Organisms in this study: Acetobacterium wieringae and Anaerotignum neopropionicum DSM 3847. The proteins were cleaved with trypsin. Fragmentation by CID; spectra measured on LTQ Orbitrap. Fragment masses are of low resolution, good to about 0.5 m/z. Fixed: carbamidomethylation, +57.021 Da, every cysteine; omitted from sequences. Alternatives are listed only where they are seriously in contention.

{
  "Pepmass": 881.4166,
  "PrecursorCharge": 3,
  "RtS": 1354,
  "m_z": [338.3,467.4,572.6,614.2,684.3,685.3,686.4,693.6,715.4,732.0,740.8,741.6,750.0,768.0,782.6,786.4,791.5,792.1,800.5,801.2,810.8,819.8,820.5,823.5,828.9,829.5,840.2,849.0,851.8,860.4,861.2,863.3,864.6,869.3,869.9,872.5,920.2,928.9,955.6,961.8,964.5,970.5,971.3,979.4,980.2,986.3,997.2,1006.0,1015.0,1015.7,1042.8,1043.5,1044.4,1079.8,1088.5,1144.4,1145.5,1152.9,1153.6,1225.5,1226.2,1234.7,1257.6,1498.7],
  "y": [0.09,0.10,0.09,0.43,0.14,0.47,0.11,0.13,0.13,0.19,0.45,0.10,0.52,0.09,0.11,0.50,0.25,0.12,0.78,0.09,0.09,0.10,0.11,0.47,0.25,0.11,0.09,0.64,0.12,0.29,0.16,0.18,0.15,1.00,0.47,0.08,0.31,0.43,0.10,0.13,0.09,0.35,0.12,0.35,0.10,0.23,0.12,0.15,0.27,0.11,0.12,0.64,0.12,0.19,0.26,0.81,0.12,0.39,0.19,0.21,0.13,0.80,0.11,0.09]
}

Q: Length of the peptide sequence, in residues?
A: 25 amino acid residues.

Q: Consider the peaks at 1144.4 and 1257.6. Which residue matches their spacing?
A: The two peaks differ by 113.2; this matches leucine or isoleucine (L/I), residue mass 113.1.

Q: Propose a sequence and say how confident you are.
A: SATRPTTPANDDGTITGVTTAM[Oxidation]EYR
Confidence: very strong, 99%
Other possibilities: none in contention

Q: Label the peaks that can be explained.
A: y2 = 338.3; y3 = 467.4; y4 or b6 = 614.2; b14-H2O 2+ = 684.3; y5 = 685.3; y5 13C = 686.4; b14 2+ = 693.6; b7 = 715.4; b15-H2O 2+ = 740.8; b15 2+ = 750.0; y6 = 786.4; b16-H2O 2+ = 791.5; b16 2+ = 800.5; y15 2+ = 823.5; b17 2+ or y23 3+ = 828.9; b18-H2O 2+ or y7-H2O = 869.3; b19 2+ = 928.9; y18-H2O 2+ = 955.6; y18 2+ = 964.5; b20-H2O 2+ = 970.5; b20 2+ = 979.4; y8 = 986.3; b21-H2O 2+ or y19-H2O 2+ = 1006.0; y19 2+ or b21 2+ = 1015.0; y9 = 1043.5; y9 13C = 1044.4; b22 2+ = 1088.5; y10 = 1144.4; y10 13C = 1145.5; b23 2+ = 1152.9; b24-H2O 2+ = 1225.5; b24 2+ = 1234.7; y11 = 1257.6; b15 = 1498.7

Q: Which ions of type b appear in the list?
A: b7, b14, b15, b16, b19, b20, b22, b23 and b24.

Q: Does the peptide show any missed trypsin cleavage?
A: The peptide contains none.

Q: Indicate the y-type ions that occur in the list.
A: y2, y3, y5, y6, y8, y9, y10, y11, y15 and y18.